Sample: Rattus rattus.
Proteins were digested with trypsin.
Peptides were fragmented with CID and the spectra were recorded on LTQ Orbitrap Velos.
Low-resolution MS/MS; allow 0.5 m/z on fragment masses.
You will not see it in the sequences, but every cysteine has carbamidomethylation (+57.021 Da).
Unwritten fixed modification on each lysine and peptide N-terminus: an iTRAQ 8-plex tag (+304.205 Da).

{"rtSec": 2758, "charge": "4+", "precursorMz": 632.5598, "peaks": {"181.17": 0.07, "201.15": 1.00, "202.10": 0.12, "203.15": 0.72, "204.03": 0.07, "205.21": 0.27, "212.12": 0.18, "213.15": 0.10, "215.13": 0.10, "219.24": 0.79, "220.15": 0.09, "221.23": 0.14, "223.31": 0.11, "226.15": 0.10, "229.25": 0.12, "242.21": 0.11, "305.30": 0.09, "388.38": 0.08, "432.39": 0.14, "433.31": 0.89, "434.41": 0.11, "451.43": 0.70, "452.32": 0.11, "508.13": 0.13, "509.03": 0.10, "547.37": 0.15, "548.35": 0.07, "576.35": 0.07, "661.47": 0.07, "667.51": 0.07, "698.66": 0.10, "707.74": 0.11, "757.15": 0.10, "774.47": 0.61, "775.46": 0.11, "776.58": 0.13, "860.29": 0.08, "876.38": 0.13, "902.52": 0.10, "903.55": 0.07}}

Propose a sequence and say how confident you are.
{"QNNDSDCGAFVLQYCK": "99%"}

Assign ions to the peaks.
y1 = 451.43, y1²⁺ = 226.15, y3 = 774.47, y4 = 902.52, y12²⁺ = 876.38, b1 = 433.31, b2 = 547.37, b3 = 661.47, b4 = 776.58, b5²⁺ = 432.39, b10²⁺ = 707.74, b11²⁺ = 757.15, b1 M+1 = 434.41, y1 M+1 = 452.32, b2 M+1 = 548.35, y4 M+1 = 903.55

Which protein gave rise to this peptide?
SUMO specific peptidase 3 (Senp3, A0A8I6AGU4, Rattus norvegicus), residues 520 to 535.